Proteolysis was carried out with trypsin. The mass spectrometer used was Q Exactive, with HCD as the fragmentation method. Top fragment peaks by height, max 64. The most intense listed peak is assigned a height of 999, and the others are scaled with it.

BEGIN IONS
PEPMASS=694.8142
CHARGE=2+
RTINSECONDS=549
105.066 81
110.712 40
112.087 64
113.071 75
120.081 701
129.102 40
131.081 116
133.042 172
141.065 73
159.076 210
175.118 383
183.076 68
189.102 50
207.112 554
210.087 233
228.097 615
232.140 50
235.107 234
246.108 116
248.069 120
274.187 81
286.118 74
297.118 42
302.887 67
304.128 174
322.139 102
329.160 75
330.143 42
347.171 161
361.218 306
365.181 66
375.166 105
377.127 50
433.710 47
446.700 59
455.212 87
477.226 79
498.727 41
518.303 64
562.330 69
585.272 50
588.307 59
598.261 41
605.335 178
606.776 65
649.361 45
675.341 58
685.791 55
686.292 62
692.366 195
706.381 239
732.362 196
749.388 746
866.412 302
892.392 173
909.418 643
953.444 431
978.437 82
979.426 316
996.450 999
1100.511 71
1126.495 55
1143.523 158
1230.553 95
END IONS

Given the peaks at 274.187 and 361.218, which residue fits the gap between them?
The residue matching the gap of 87.031 is serine (S), residue mass 87.032.

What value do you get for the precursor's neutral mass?
The neutral mass is 1387.614 Da, from (m/z − 1.00728) × 2.

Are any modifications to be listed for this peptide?
Affirmative: carbamidomethylation on C6 and citrullination on R10.

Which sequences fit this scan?
1) ASSFSC[+57.0215]GSSR[+0.9840]SVR (highly likely, 90%)

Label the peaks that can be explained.
* 996.450 = y9
* 749.388 = y7
* 120.081 = Imm-F
* 909.418 = y8
* 228.097 = b3-H2O
* 207.112 = int. SF-CO
* 175.118 = y1
* 979.426 = y9-NH3
* 361.218 = y3
* 235.107 = int. SF
* 159.076 = b2
* 732.362 = y7-NH3
* 692.366 = y6
* 605.335 = y5
* 304.128 = int. SSF-H2O
* 892.392 = y8-NH3
* 133.042 = Imm-C(cam)
* 1143.523 = y10
* 248.069 = int. SC[+57.0215]
* 131.081 = a2
* 246.108 = b3
* 375.166 = b4-H2O
* 322.139 = int. SSF
* 1230.553 = y11
* 455.212 = y8²⁺
* 978.437 = y9-H2O
* 274.187 = y2
* 141.065 = b2-H2O
* 606.776 = y11-H2O²⁺
* 518.303 = y4
* 112.087 = Imm-R-NH3
* 446.700 = y8-NH3²⁺
* 588.307 = y5-NH3
* 675.341 = y6-NH3
* 1126.495 = y10-NH3
* 498.727 = y9²⁺

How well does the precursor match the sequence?
Calculation gives m/z 694.8148, hence an error of -0.8 ppm.

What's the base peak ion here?
Ion: y9. m/z: 996.450. Corresponds to the last 9 residues (SCGSSRSVR), charge 1+.